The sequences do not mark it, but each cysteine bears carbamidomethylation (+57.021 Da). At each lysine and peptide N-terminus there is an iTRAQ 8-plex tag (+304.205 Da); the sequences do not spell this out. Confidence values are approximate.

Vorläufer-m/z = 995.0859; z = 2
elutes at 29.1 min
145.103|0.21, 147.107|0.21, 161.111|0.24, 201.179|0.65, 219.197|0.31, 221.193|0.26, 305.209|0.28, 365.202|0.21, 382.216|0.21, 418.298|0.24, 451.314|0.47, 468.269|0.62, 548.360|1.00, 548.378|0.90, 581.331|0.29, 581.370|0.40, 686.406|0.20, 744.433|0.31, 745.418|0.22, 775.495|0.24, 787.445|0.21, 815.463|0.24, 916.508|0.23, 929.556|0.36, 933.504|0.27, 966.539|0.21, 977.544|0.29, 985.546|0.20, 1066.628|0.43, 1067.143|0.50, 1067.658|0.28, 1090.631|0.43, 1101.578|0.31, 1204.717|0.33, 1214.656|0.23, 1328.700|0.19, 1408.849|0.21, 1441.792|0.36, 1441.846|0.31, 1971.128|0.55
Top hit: YIYATANINLPK - very high, 99%
Chemical formula: C79[13C]14H149N21[15N]2O24
Calculated monoisotopic mass: 1988.1556 Da
Explained intensity: 35%
Bond coverage: 10 of 11
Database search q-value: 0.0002
Peak identities: 451.314 y(1); 548.378 y(2); 775.495 y(4); 468.269 b(1); 581.370 b(2); 744.433 b(3); 815.463 b(4); 916.508 b(5); 1101.578 b(7); 1214.656 b(8); 1328.700 b(9); 1441.792 b(10); 305.209 cleaved tag

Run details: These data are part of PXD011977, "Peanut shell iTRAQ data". The sample originates from Arachis hypogaea. Sample conditions: run type: fraction series; material: shell; extract: high-pH reversed-phase peptide fraction; itraq channels: mixed treatment conditions. Proteins were proteolysed with trypsin. The mass spectrometer was TripleTOF 5600.